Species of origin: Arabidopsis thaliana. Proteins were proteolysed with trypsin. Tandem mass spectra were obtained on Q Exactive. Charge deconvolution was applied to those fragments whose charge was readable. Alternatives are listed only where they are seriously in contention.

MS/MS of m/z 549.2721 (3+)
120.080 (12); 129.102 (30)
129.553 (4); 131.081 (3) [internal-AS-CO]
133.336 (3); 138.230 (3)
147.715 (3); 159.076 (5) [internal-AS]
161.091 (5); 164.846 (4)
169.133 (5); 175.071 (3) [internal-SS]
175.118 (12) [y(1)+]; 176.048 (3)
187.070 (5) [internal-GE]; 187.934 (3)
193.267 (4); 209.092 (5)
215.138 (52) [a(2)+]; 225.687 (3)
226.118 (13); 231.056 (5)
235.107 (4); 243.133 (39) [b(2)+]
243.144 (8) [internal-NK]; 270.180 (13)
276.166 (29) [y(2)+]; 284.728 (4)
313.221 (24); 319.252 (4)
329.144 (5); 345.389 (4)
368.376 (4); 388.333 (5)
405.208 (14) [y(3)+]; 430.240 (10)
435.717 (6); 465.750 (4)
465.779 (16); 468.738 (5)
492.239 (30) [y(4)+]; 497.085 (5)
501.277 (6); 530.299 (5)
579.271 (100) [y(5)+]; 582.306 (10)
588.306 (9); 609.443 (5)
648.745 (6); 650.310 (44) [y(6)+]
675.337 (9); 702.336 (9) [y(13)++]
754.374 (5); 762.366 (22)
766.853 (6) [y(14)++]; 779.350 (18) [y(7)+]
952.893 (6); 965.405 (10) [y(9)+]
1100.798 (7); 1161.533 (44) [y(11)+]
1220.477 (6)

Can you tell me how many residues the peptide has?
Its length is 15 residues.

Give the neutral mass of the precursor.
The calculation (m/z − 1.00728) × 3 returns 1644.794 Da.

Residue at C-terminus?
Residue: arginine (R).

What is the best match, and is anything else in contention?
- LENKPVGEEASSETR - 0.99